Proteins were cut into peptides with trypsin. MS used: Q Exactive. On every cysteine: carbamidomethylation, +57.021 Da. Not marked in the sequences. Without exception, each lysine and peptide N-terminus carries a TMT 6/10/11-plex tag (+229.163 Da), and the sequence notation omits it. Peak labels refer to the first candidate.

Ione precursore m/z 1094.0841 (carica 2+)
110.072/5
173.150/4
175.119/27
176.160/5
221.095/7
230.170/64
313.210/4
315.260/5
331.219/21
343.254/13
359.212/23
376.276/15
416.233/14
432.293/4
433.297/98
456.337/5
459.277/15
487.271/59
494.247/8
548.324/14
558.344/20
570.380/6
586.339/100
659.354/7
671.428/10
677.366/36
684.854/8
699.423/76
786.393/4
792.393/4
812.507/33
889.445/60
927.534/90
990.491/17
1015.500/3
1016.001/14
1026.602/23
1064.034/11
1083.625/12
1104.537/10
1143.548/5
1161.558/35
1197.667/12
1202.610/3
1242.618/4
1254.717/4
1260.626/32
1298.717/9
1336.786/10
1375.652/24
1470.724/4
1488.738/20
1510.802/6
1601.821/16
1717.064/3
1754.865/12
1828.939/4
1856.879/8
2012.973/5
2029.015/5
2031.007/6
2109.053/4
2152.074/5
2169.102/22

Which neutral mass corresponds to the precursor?
2186.154 Da, obtained as 2 × (m/z − 1.00728).

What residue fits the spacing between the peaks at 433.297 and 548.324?
The interval measures 115.027 and matches aspartate (D), residue mass 115.027.

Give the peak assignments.
230.170 cleaved tag, 331.219 a1, 359.212 b1, 376.276 y1, 416.233 b2, 433.297 y2, 459.277 a3, 487.271 b3, 548.324 y3, 558.344 a4, 586.339 b4, 659.354 y4-H2O, 671.428 a5, 677.366 y4, 699.423 b5, 792.393 y5, 812.507 b6, 889.445 y6, 927.534 b7, 990.491 y7, 1026.602 b8, 1083.625 b9, 1104.537 y8, 1143.548 y9-H2O, 1161.558 y9, 1197.667 b10, 1242.618 y10-H2O, 1260.626 y10, 1298.717 b11, 1375.652 y11, 1470.724 y12-H2O, 1488.738 y12, 1510.802 b13, 1601.821 y13, 1754.865 b15, 1828.939 y16

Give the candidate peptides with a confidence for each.
EGAVIIDVGNTPDEDGK
Certainty: confident

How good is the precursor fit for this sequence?
m/z (calc) = 1094.0809; error = +2.9 ppm.

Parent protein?
Bifunctional protein FolD (folD, A0A0U1MIC9), residues 222 to 238.